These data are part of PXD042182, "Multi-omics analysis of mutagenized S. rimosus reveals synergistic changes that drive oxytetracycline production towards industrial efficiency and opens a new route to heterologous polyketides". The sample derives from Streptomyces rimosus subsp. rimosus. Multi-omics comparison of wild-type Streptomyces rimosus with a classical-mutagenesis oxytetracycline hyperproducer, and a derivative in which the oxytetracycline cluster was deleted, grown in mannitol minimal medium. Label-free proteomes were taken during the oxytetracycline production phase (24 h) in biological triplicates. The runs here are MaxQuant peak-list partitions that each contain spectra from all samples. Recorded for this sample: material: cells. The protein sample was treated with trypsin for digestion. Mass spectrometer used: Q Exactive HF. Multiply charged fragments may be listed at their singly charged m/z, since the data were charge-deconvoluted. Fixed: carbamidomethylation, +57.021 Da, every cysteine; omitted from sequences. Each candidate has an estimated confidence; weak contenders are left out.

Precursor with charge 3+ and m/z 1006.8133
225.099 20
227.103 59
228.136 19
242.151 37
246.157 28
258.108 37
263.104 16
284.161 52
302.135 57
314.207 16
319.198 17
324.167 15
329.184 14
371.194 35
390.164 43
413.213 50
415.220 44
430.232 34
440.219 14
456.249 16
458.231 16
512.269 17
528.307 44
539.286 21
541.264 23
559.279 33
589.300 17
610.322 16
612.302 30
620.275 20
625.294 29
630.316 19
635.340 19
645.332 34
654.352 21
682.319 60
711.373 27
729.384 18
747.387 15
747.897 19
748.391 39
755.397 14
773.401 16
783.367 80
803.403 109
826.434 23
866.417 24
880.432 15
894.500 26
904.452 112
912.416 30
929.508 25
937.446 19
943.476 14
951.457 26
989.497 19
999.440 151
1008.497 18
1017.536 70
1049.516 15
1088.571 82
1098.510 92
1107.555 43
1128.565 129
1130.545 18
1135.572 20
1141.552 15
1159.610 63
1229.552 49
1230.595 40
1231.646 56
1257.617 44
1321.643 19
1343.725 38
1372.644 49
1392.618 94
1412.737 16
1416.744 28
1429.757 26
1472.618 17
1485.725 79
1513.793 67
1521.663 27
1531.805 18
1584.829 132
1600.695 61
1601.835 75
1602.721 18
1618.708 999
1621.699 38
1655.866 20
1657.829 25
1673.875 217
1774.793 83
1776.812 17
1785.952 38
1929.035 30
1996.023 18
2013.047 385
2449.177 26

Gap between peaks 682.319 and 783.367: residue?
The residue matching the gap of 101.048 is threonine (T), residue mass 101.048.

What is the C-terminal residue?
The residue is lysine (K).

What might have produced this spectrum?
TSLQELTATEGLGVPEYMVSETGPDHEK (0.99)

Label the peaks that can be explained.
y14 1618.71, y9 999.44, y12 1392.62, y10 1098.51, y16 1774.79, y7 783.37, y14-H2O 1600.70, y6 682.32, int(ATE) 302.14, b3-H2O 284.16, y3 413.21, y11 1229.55, int(ELTA) 415.22, int(PEY) 390.16, y23^2+ 1230.60, int(LQE) 371.19, b4 430.23, b5 559.28, y8 912.42, y5 625.29, y13 1521.66, b5-H2O 541.26, b8-H2O 826.43, b6-H2O 654.35, int(PEYMV) 620.28, int(GLG) 228.14, b7 773.40, b7-H2O 755.40, int(SLQ) 329.18

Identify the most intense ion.
Ion y14 is the peak at m/z 1618.708: the last 14 residues (PEYMVSETGPDHEK), charge 1+.